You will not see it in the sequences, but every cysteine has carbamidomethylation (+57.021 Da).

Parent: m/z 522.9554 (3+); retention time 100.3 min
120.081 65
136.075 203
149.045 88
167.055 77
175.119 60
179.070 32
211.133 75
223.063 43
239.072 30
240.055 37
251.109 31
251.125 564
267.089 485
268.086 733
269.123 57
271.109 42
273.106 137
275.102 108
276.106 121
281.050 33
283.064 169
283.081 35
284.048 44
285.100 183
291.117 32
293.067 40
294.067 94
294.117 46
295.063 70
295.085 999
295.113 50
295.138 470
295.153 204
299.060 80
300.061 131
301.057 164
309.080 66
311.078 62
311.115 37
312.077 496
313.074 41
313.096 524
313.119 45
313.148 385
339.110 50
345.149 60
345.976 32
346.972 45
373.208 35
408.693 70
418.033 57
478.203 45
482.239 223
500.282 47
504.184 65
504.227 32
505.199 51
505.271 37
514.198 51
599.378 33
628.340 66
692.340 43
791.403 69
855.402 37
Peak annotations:
* 175.119 = y1
* 692.340 = y5
* 855.402 = y6
* 373.208 = b4
* 599.378 = b6
* 500.282 = y4-CH4SO
* 628.340 = y5-CH4SO
* 791.403 = y6-CH4SO
* 136.075 = immonium Y
Candidate: IASTLLLYQELM[Oxidation]R
Estimated probability: 90%
Modifications: oxidation on M12
Elemental formula: C70H119N17O21S
Cleavages seen: 5 of 12
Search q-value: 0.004
Protein: Serine/threonine-protein kinase TBK1 (TBK1, Q9UHD2)
Protein positions: 428-440
Taxon: Homo sapiens
Residues the ladder does not order: I1-T4, Q9-M12

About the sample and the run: The sample was obtained from Homo sapiens. Sample details: strain: hTERT ipn02.3 2lambda Schwann cell line; material: cultured Schwann cells; genotype: NF2 knockout; clone: NF2 knockout clone 3; medium: DMEM with 10% fetal bovine serum; extract: multiplexed kinase inhibitor bead (MIB) enrichment. Peptides were produced with trypsin as the protease. Mass spectrometer: Q Exactive HF. Fragmentation method: HCD.